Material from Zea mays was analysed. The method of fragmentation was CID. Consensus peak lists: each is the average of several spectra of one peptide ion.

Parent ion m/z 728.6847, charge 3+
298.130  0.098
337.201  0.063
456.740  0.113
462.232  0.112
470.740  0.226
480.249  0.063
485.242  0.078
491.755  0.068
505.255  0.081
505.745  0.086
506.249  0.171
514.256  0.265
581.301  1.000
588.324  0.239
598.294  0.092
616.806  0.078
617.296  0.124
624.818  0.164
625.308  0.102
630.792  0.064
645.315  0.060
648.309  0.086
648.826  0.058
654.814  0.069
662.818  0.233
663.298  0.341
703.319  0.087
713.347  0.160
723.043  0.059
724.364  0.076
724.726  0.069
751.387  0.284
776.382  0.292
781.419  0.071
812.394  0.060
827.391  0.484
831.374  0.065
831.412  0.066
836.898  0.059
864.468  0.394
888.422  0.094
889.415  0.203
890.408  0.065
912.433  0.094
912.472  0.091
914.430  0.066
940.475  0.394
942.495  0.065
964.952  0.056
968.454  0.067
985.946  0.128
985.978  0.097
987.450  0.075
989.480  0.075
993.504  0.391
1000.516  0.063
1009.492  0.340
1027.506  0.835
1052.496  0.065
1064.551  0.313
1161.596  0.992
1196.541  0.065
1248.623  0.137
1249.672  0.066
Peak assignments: 462.232 = y7(2+) | 648.309 = y11(2+) | 663.298 = y5 | 713.347 = y12-17(2+) | 776.382 = y6 | 889.415 = b8 | 890.408 = b8 13C | 1052.496 = y8 | 1196.541 = y10
Potential peptides:
- LVGGHYN(+0.98)FVSGEFLTWDNK (prob. 0.90)
Modified residues: deamidation on N7 | Elemental formula: C102H142N24O30 | Calculated mass: 2183.0324 Da | Explained intensity: 12% | Bonds covered: 6 of 18